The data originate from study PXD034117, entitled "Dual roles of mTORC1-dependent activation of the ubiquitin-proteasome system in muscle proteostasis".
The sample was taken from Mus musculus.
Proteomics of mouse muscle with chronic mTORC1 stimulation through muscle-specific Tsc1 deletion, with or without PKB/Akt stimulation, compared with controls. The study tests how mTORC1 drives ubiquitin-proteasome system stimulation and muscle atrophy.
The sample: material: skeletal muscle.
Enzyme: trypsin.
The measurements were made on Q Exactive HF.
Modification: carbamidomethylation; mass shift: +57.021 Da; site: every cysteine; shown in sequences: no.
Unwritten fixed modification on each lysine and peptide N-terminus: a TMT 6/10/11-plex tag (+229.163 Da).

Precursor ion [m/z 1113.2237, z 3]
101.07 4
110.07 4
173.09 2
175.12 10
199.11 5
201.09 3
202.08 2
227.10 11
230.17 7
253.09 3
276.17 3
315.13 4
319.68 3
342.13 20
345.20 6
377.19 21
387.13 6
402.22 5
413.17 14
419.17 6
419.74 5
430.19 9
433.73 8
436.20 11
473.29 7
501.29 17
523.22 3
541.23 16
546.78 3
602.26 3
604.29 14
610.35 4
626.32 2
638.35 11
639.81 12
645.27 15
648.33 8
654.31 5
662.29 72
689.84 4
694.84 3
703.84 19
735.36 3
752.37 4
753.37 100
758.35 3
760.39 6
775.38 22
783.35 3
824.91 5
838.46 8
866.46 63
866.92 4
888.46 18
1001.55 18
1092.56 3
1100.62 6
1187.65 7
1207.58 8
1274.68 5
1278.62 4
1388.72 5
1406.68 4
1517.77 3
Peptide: DGVHDIPEDAQLETAENSSVIIIPECTR, probability 99%
Formula: C138[13C]4H230N37[15N]O52S
Calculated monoisotopic mass: 3336.6347 Da
Error: +4.4 ppm
Share of listed intensity explained: 94%
Bonds covered: 24 of 27
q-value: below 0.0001
Protein match: Titin (Ttn, A2ASS6)
Residues: 17645-17672
Organism: Mus musculus
Precursor neutral mass: 3336.649 Da
Order not shown by the fragments: P7-E8, T14-A15, P24-E25
Annotation: imm Q = 101.07 | imm H = 110.07 | int(TA) = 173.09 | y1+ = 175.12 | int(PE-CO) = 199.11 | int(AE) = 201.09 | int(NS) = 202.08 | int(PE) = 227.10 | cleaved tag = 230.17 | int(HD) = 253.09 | y2+ = 276.17 | int(DAQ) = 315.13 | b4++ = 319.68 | int(PED) = 342.13 | b1+ = 345.20 | b5++ = 377.19 | int(PEC) = 387.13 | b2+ = 402.22 | int(PEDA) = 413.17 | y3-NH3+ = 419.17 | b6++ = 433.73 | y3+ = 436.20 | a3+ = 473.29 | b3+ = 501.29 | int(PEDAQ) = 541.23 | b8++ = 546.78 | b9++ = 604.29 | a4+ = 610.35 | b4+ = 638.35 | b10++ = 639.81 | y5-NH3+ = 645.27 | int(PEDAQL) = 654.31 | y5+ = 662.29 | b11-H2O++ = 694.84 | b11++ = 703.84 | b5-H2O+ = 735.36 | b5+ = 753.37 | y6-NH3+ = 758.35 | b12++ = 760.39 | y6+ = 775.38 | b13++ = 824.91 | a6+ = 838.46 | b6+ = 866.46 | b14-NH3++ = 866.92 | y7+ = 888.46 | y8+ = 1001.55 | b8+ = 1092.56 | y9+ = 1100.62 | y10+ = 1187.65 | b9+ = 1207.58 | y11+ = 1274.68 | b10+ = 1278.62 | y12+ = 1388.72 | b11+ = 1406.68 | y13+ = 1517.77